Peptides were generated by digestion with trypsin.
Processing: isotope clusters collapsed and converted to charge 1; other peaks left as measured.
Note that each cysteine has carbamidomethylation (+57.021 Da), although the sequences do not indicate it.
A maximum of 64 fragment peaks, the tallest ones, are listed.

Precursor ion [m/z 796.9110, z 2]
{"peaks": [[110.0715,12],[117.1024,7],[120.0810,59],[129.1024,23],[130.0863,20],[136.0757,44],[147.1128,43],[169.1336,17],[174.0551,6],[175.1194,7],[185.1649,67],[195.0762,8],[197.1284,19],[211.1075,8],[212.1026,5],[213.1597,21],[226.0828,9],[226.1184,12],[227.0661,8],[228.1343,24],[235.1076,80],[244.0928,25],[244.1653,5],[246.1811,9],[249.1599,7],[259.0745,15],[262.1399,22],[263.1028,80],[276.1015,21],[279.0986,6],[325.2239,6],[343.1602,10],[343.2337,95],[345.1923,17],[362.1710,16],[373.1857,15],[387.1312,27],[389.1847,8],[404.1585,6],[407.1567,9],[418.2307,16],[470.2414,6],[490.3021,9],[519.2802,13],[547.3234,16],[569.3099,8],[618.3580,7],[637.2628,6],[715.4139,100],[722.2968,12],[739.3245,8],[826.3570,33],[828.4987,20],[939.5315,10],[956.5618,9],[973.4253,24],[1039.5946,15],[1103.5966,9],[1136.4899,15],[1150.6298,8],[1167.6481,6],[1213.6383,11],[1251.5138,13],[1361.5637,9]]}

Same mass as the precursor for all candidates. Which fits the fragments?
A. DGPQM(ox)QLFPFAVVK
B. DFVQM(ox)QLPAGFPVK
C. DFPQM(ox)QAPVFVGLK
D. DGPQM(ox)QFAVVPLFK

B, DFVQM(ox)QLPAGFPVK. Ion types: b and y; matched: 2 for A, 13 for B, 2 for C and 1 for D.

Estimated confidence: 99%
Ions assigned: 715.4139 y7, 343.2337 y3, 263.1028 b2, 235.1076 a2, 120.0810 imm(F), 147.1128 y1, 228.1343 int. VQ, 129.1024 y1-H2O, 276.1015 int. QM(ox), 828.4987 y8, 130.0863 y1-NH3, 197.1284 int. PV, 169.1336 int. PV-CO, 547.3234 y5, 362.1710 b3, 1039.5946 y10-CH4SO, 373.1857 int. PAGF, 226.1184 int. PAG, 939.5315 y9-NH3, 956.5618 y9, 1103.5966 y10, 490.3021 y4, 246.1811 y2, 389.1847 int. M(ox)QL, 569.3099 int. PAGFPV, 618.3580 y6, 637.2628 b5, 1167.6481 y11-CH4SO, 404.1585 int. QM(ox)Q, 325.2239 y3-H2O, 470.2414 int. PAGFP